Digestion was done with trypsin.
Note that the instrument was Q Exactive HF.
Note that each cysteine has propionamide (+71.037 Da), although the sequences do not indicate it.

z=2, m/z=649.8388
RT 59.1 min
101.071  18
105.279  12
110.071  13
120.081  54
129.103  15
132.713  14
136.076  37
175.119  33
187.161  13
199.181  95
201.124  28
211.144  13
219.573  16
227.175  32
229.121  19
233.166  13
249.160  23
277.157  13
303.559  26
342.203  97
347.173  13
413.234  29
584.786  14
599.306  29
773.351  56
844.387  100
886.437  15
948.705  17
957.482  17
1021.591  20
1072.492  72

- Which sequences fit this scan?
  1. LLDIACWTHR	confident, 99%

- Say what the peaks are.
  844.387 y6 | 342.203 b3 | 199.181 a2 | 1072.492 y8 | 773.351 y5 | 175.119 y1 | 227.175 b2 | 599.306 y4 | 201.124 LD-CO internal | 229.121 LD internal | 957.482 y7 | 584.786 y9-NH3 2+ | 110.071 immonium H

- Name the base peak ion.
  Ion y6 is the peak at m/z 844.387: the last 6 residues (ACWTHR), charge 1+.

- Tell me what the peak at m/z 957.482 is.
  What appears at m/z 957.482 is y7, namely the last 7 residues (IACWTHR), charge 1+.

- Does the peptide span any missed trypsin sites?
  It has none.

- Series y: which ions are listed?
  y1, y4, y5, y6, y7 and y8.